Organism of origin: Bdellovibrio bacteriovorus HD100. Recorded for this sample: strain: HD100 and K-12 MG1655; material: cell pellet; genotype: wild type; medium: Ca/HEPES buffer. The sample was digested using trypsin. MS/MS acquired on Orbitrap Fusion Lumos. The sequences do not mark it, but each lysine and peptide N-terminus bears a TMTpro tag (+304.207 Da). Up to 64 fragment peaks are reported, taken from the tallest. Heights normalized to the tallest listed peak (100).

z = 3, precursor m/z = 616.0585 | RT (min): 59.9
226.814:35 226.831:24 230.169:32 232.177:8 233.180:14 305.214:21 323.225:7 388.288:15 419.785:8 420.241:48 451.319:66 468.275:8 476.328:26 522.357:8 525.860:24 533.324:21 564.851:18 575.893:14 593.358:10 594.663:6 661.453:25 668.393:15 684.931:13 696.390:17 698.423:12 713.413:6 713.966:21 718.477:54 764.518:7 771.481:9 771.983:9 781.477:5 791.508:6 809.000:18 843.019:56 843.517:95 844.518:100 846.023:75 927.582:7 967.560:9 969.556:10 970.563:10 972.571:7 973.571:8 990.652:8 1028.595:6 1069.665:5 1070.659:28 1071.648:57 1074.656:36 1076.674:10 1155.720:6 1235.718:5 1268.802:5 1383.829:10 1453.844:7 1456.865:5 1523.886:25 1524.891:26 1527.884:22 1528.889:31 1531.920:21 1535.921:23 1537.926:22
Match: DLYKGPIK [confident, 99%]
Formula: C68[13C]21H147N13[15N]6O21
Protein match: PotD protein (potD, Q6MN45)
Location: 138-145
Protein's organism: Bdellovibrio bacteriovorus
Order not fixed by the main ion series: P6-I7
What each peak is:
226.814 35 ?
226.831 24 ?
230.169 32 ?
232.177 8 ?
233.180 14 ?
305.214 21 whole tag
323.225 7 ?
388.288 15 ?
419.785 8 ?
420.241 48 b1
451.319 66 y1
468.275 8 ?
476.328 26 ?
522.357 8 ?
525.860 24 ?
533.324 21 b2
564.851 18 b4^2+
575.893 14 y5^2+
593.358 10 b5^2+
594.663 6 ?
661.453 25 y3
668.393 15 a3
684.931 13 ?
696.390 17 b3
698.423 12 b7^2+
713.413 6 ?
713.966 21 y7^2+
718.477 54 y4
764.518 7 ?
771.481 9 ?
771.983 9 ?
781.477 5 ?
791.508 6 ?
809.000 18 ?
843.019 56 ?
843.517 95 ?
844.518 100 ?
846.023 75 ?
927.582 7 ?
967.560 9 ?
969.556 10 ?
970.563 10 ?
972.571 7 ?
973.571 8 ?
990.652 8 ?
1028.595 6 ?
1069.665 5 ?
1070.659 28 ?
1071.648 57 ?
1074.656 36 ?
1076.674 10 ?
1155.720 6 ?
1235.718 5 ?
1268.802 5 ?
1383.829 10 ?
1453.844 7 ?
1456.865 5 ?
1523.886 25 ?
1524.891 26 ?
1527.884 22 ?
1528.889 31 ?
1531.920 21 ?
1535.921 23 ?
1537.926 22 ?